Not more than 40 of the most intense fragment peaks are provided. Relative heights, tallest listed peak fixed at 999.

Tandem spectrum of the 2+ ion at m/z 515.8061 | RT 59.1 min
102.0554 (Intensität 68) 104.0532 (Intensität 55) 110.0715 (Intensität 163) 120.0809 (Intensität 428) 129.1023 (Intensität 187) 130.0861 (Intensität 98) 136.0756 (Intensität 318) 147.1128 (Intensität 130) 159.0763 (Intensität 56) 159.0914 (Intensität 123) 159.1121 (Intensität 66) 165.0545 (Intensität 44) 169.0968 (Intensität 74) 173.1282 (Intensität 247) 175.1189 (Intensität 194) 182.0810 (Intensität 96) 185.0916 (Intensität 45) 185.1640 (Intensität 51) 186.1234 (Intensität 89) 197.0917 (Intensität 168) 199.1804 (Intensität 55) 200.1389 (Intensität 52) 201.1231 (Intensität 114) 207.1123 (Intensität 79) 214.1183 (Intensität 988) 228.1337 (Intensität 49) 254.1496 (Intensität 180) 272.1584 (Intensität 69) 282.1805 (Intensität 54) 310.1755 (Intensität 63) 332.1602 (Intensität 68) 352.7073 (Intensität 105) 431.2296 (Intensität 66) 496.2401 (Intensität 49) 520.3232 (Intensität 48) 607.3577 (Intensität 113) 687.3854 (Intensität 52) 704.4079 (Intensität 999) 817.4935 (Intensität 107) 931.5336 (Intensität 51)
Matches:
1. VNIPSFVVR, 0.99
Modified residues: none; Monoisotopic mass: 1029.5971 Da; Mass error: +0.5 ppm; Matched intensity: 61%; Backbone bonds with an ion: 6 of 8; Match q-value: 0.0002; Protein match: Small ribosomal subunit protein uS4 (RpS9, P55935); Position in protein: 143-151; Organism: Drosophila melanogaster; Measured neutral mass: 1029.598 Da; Order not fixed by the main ion series: F6-V8
Fragment ions:
| m/z | ion |
|---|---|
| 704.4079 | y6 |
| 214.1183 | b2 |
| 120.0809 | immonium F |
| 175.1189 | y1 |
| 197.0917 | b2-NH3 |
| 607.3577 | y5 |
| 817.4935 | y7 |
| 352.7073 | y6²⁺ |
| 186.1234 | a2 |
| 332.1602 | internal PSF |
| 431.2296 | internal PSFV |
| 310.1755 | b3-NH3 |
| 200.1389 | internal NI-CO |
| 687.3854 | y6-NH3 |
| 931.5336 | y8 |
| 228.1337 | internal NI |
| 520.3232 | y4 |
| 185.0916 | internal PS |

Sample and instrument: The sample comes from Drosophila melanogaster. The enzyme used for digestion was trypsin. The measurements used Q Exactive as the mass spectrometer and HCD for fragmentation.